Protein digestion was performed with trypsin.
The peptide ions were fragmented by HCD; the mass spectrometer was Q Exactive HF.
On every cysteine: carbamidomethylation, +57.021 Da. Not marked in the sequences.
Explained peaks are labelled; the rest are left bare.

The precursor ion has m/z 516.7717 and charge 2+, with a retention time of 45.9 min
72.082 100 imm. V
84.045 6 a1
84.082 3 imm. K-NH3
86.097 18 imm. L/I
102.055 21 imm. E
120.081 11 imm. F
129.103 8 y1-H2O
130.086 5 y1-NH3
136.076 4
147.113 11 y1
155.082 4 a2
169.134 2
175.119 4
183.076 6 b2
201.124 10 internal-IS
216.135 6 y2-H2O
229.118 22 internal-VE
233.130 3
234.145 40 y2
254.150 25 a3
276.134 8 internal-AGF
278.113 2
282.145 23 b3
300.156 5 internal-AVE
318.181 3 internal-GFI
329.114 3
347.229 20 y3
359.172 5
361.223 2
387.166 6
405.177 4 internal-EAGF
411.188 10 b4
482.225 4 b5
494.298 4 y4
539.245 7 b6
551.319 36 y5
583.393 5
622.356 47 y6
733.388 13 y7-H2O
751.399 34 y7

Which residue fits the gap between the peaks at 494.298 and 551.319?
Difference 57.021, in line with glycine (G) (residue mass 57.021).

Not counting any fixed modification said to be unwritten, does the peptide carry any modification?
Yes. To report: cyclisation to pyroglutamate on the N-terminus.

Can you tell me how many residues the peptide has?
The peptide has 10 residues.

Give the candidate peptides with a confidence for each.
(-17.03)-QAVEAGFISK
Confidence in the match: 0.99
Alternative assignments: none found